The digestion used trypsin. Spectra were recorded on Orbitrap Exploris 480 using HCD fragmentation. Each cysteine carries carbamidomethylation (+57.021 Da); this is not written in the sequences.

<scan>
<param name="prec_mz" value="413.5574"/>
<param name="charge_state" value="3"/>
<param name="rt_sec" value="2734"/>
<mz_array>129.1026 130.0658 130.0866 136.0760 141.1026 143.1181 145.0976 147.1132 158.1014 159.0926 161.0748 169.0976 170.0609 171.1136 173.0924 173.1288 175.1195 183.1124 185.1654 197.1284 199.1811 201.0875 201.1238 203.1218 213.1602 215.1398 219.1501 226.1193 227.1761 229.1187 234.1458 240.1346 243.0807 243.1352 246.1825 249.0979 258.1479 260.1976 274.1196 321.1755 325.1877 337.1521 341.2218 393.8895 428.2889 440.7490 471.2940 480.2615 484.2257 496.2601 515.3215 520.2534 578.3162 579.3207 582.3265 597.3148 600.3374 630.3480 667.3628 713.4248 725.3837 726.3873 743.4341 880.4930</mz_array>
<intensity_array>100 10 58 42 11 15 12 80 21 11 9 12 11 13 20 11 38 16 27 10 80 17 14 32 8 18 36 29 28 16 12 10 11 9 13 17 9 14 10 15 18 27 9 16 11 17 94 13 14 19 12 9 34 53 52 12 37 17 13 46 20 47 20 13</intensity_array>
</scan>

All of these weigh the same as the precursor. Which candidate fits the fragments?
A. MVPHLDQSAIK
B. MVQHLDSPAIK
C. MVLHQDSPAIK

B, that is, MVQHLDSPAIK. Matched fragment ions of the b and y series: 3 for A, 8 for B and 5 for C.

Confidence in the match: high
Marked peaks:
| m/z | ion |
|---|---|
| 129.1026 | y1-H2O |
| 147.1132 | y1 |
| 130.0866 | y1-NH3 |
| 203.1218 | a2 |
| 743.4341 | y7 |
| 630.3480 | y6 |
| 440.7490 | y8^2+ |
| 260.1976 | y2 |
| 880.4930 | y8 |
| 515.3215 | y5 |
| 428.2889 | y4 |